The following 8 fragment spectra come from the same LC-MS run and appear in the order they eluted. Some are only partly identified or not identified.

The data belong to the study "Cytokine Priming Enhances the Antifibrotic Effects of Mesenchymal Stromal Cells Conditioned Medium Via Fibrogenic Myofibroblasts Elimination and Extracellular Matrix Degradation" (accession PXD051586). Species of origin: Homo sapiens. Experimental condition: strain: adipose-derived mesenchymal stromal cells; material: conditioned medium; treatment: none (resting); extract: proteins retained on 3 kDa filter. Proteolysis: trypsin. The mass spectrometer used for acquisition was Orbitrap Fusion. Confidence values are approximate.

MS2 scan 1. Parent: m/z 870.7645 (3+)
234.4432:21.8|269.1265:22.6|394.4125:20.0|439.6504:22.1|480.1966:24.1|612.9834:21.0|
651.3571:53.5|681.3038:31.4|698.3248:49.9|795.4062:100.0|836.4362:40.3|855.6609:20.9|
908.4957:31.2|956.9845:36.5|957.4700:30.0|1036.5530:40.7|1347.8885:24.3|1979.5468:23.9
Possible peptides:
#1 GFPGNPGAPGSPGPAGQQGAIGSPGPAGPR (uncertain)
Fragment ions: 651.3571 y7, 795.4062 y9, 908.4957 y10, 1036.5530 y12, 836.4362 y19++, 956.9845 y22++, 698.3248 b8, 681.3038 b8-NH3, 269.1265 int PGN

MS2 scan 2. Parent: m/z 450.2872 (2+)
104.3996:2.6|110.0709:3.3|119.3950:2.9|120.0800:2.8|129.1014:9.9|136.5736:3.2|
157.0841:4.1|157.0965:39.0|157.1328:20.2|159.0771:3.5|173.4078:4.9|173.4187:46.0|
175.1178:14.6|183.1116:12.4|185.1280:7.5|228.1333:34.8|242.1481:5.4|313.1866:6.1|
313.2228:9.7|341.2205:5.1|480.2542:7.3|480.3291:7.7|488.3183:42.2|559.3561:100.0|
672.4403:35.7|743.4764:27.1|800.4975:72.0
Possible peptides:
#1 VGALASLIR (secure)
Error: -0.2 ppm
Matched intensity: 82%
Species: Homo sapiens
Fragment ions: 175.1178 y1, 488.3183 y4, 559.3561 y5, 672.4403 y6, 743.4764 y7, 800.4975 y8, 157.0965 b2, 228.1333 b3, 341.2205 b4, 129.1014 a2, 313.2228 a4, 157.1328 int AL-CO, 159.0771 int AS, 185.1280 int AL, 242.1481 int GAL, 313.1866 int GALA

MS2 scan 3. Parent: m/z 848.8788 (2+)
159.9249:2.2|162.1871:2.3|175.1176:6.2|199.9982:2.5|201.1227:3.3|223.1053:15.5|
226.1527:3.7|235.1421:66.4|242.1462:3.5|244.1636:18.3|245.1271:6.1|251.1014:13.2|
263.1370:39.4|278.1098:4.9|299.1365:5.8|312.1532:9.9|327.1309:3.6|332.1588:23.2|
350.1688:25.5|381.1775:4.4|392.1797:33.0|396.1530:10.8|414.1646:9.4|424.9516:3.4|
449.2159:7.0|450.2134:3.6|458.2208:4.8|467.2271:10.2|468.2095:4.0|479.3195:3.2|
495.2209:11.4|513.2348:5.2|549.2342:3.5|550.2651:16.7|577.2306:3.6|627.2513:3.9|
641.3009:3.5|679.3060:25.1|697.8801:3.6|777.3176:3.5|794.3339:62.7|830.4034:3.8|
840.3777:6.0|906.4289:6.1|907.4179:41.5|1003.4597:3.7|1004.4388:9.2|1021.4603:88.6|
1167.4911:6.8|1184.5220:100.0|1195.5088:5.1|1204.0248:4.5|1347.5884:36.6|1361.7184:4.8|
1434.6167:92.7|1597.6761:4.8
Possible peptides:
#1 VYSYYNLDETC(cm)IR (secure)
Error: -1.2 ppm
Matched intensity: 82%
Species: Bos taurus
Fragment ions: 175.1176 y1, 449.2159 y3, 550.2651 y4, 679.3060 y5, 794.3339 y6, 907.4179 y7, 1021.4603 y8, 1184.5220 y9, 1347.5884 y10, 1434.6167 y11, 1597.6761 y12, 263.1370 b2, 350.1688 b3, 513.2348 b4, 1003.4597 y8-H2O, 1004.4388 y8-NH3, 1167.4911 y9-NH3, 245.1271 b2-H2O, 332.1588 b3-H2O, 495.2209 b4-H2O, 235.1421 a2, 223.1053 int YS-CO, 251.1014 int YS, 299.1365 int YY-CO, 327.1309 int YY, 396.1530 int YSY-H2O, 414.1646 int YSY, 577.2306 int YSYY

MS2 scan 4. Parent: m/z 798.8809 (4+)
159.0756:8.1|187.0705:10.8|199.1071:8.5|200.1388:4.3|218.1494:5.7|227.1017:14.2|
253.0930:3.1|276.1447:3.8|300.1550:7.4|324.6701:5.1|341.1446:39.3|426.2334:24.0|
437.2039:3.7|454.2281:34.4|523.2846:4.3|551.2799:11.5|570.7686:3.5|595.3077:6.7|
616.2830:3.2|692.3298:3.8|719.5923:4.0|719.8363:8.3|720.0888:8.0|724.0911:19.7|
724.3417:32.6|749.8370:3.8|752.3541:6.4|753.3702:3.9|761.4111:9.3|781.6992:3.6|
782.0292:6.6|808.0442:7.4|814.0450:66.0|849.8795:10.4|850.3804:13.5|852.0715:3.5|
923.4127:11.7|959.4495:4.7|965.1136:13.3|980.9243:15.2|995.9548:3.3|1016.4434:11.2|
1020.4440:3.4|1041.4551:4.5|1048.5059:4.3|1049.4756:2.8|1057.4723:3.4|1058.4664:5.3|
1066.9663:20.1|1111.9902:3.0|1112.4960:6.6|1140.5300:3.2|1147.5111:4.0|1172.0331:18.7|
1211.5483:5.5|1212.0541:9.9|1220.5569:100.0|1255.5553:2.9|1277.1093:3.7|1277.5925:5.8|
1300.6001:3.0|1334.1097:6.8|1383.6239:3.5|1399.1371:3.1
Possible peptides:
#1 DAIPENLPPLTADFAEDKDVC(cm)KNYQEAK (secure)
Error: -0.7 ppm
Matched intensity: 81%
Species: Bos taurus
Fragment ions: 218.1494 y2, 752.3541 y6, 1041.4551 y8, 1140.5300 y9, 570.7686 y9++, 1255.5553 y10, 1383.6239 y11, 692.3298 y11++, 749.8370 y12++, 849.8795 y14++, 923.4127 y15++, 980.9243 y16++, 1016.4434 y17++, 1066.9663 y18++, 1172.0331 y20++, 781.6992 y20+++, 1220.5569 y21++, 814.0450 y21+++, 1277.1093 y22++, 1334.1097 y23++, 965.1136 y25+++, 724.0911 y25++++, 187.0705 b2, 300.1550 b3, 753.3702 b7, 200.1388 y2-H2O, 1058.4664 y18-NH3++, 1211.5483 y21-H2O++, 1212.0541 b22-H2O++, 159.0756 a2, 199.1071 int PE-CO, 227.1017 int PE, 341.1446 int PEN, 454.2281 int IPEN, 551.2799 int PENLP, 595.3077 int PPLTAD, 724.3417 y25++++ M+1, 782.0292 y20+++ M+1, 850.3804 y14++ M+1

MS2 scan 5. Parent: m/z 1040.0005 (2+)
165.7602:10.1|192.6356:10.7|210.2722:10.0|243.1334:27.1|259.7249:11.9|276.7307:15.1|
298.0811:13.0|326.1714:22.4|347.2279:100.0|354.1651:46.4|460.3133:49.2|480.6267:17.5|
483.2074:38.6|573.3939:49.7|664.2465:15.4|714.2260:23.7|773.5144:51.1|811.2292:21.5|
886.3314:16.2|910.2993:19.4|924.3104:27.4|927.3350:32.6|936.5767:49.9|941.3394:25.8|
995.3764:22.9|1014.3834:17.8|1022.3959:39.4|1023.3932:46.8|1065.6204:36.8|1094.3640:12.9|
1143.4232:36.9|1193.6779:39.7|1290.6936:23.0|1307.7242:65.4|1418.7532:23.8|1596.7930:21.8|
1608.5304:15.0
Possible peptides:
#1 (pyro)-QEIEC(cm)QNQEYSLLLSIK (secure)
Error: -0.6 ppm
Matched intensity: 65%
Species: Homo sapiens
Fragment ions: 347.2279 y3, 460.3133 y4, 573.3939 y5, 773.5144 y7, 936.5767 y8, 1065.6204 y9, 1193.6779 y10, 1307.7242 y11, 1596.7930 y13, 354.1651 b3, 483.2074 b4, 886.3314 b7, 1014.3834 b8, 1143.4232 b9, 1290.6936 y11-NH3, 1418.7532 y12-NH3, 326.1714 a3, 243.1334 int EI

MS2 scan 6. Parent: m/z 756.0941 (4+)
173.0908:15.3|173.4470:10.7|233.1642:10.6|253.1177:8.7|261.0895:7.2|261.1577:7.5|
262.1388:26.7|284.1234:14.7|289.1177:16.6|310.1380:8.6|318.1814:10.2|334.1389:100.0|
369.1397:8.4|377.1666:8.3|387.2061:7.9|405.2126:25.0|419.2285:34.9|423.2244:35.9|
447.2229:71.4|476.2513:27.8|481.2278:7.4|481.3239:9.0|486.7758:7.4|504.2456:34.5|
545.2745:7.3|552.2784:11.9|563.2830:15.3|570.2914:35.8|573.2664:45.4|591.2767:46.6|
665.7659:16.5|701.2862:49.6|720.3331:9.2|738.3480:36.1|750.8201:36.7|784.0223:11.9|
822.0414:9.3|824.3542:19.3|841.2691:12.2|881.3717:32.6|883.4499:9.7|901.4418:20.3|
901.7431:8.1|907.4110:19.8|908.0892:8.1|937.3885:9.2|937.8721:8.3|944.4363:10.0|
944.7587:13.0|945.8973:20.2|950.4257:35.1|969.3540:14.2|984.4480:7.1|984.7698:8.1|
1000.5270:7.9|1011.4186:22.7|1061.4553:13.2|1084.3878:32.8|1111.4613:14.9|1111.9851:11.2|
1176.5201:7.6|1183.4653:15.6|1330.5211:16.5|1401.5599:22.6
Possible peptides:
#1 ATEEQLKTVMENFVAFVDKC(cm)C(cm)AADDK (secure)
Error: +0.7 ppm
Matched intensity: 39%
Species: Bos taurus
Fragment ions: 262.1388 y2, 377.1666 y3, 841.2691 y7, 969.3540 y8, 1084.3878 y9, 1183.4653 y10, 1330.5211 y11, 665.7659 y11++, 1401.5599 y12, 701.2862 y12++, 750.8201 y13++, 824.3542 y14++, 881.3717 y15++, 945.8973 y16++, 1011.4186 y17++, 1111.4613 y19++, 784.0223 y20+++, 907.4110 y23+++, 950.4257 y24+++, 173.0908 b2, 1000.5270 b9, 937.3885 y16-NH3++, 284.1234 b3-H2O, 883.4499 b8-H2O, 318.1814 int FVA

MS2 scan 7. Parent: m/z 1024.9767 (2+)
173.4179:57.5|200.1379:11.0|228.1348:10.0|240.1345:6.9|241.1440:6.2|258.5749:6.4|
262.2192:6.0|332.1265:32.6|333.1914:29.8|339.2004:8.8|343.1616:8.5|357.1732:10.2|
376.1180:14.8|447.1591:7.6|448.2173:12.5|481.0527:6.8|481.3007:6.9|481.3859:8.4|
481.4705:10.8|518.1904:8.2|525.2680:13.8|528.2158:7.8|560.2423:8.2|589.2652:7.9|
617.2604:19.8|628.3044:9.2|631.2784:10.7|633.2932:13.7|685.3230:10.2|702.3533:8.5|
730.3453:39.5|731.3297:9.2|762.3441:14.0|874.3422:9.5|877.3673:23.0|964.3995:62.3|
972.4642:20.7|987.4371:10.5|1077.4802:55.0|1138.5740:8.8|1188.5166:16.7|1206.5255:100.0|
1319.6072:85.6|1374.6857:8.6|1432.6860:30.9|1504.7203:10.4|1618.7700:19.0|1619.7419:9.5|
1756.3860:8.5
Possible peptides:
#1 GLC(cm)VDALIELSDENADWK (secure)
Error: -1.0 ppm
Matched intensity: 66%
Species: Homo sapiens
Fragment ions: 333.1914 y2, 448.2173 y3, 633.2932 y5, 762.3441 y6, 877.3673 y7, 964.3995 y8, 1077.4802 y9, 1206.5255 y10, 1319.6072 y11, 1432.6860 y12, 1618.7700 y14, 332.1265 b3, 617.2604 b6, 730.3453 b7, 972.4642 b9, 1188.5166 y10-H2O, 528.2158 b5-H2O, 589.2652 a6, 376.1180 int C(cm)VD

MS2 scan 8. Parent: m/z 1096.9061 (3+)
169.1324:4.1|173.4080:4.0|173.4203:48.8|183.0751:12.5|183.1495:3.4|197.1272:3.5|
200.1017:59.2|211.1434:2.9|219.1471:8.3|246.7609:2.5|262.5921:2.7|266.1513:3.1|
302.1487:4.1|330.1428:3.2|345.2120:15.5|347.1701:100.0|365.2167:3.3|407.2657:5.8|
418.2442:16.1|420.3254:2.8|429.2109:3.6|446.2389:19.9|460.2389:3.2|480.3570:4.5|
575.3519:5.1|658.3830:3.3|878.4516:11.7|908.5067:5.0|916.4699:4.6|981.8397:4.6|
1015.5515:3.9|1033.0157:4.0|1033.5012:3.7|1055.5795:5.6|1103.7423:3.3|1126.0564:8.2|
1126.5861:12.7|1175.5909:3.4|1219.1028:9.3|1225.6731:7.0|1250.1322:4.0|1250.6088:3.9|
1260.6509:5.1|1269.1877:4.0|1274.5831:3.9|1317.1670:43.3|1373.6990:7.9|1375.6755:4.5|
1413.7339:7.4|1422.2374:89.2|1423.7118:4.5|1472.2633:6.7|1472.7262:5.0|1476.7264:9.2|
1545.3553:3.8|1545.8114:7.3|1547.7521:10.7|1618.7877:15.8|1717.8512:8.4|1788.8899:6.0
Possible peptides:
#1 AQFVPLPVSVSVEFAVAATDC(cm)IAKEVVDPTK (secure)
Error: -1.1 ppm
Matched intensity: 72%
Species: Bos taurus
Fragment ions: 345.2120 y3, 460.2389 y4, 658.3830 y6, 1260.6509 y11, 1375.6755 y12, 1476.7264 y13, 1547.7521 y14, 1618.7877 y15, 1717.8512 y16, 1788.8899 y17, 1033.0157 y19++, 1126.0564 y21++, 1175.5909 y22++, 1219.1028 y23++, 1317.1670 y25++, 1373.6990 y26++, 1422.2374 y27++, 200.1017 b2, 347.1701 b3, 446.2389 b4, 1472.7262 b28++, 1413.7339 y27-NH3++, 183.0751 b2-NH3, 330.1428 b3-NH3, 429.2109 b4-NH3, 418.2442 a4, 169.1324 int VP-CO, 183.1495 int PL-CO, 197.1272 int VP, 211.1434 int PL, 407.2657 int VPLP